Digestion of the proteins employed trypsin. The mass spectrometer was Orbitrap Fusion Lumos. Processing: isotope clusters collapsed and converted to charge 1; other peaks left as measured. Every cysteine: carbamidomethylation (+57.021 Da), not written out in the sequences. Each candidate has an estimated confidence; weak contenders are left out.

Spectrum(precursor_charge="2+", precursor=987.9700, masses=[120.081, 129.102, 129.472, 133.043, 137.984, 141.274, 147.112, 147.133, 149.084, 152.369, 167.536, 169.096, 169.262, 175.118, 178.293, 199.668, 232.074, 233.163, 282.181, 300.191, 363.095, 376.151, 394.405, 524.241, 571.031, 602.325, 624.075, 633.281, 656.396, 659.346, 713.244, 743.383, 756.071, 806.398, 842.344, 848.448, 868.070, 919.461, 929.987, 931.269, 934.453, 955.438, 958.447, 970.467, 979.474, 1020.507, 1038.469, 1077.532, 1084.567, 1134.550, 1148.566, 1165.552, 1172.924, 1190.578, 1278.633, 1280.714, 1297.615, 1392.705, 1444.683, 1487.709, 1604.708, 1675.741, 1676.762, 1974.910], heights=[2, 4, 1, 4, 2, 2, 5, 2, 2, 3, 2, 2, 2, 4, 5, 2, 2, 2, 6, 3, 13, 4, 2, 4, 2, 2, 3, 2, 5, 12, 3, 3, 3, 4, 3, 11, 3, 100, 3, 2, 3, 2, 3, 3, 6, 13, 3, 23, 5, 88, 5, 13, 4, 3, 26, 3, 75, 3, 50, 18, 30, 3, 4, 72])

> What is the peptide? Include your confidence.
LSVACFYGGTPYGGQIER (confidence 99%)

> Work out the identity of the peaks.
F immonium	120.08
C(cam) immonium	133.04
y1	175.12
int(AC)	232.07
b3-H2O	282.18
b3	300.19
y5	602.33
y6	659.35
y8	919.46
b9	955.44
y9	1020.51
b10-H2O	1038.47
y10	1077.53
y11	1134.55
y12	1297.62
y13	1444.68
y14	1604.71
y15	1675.74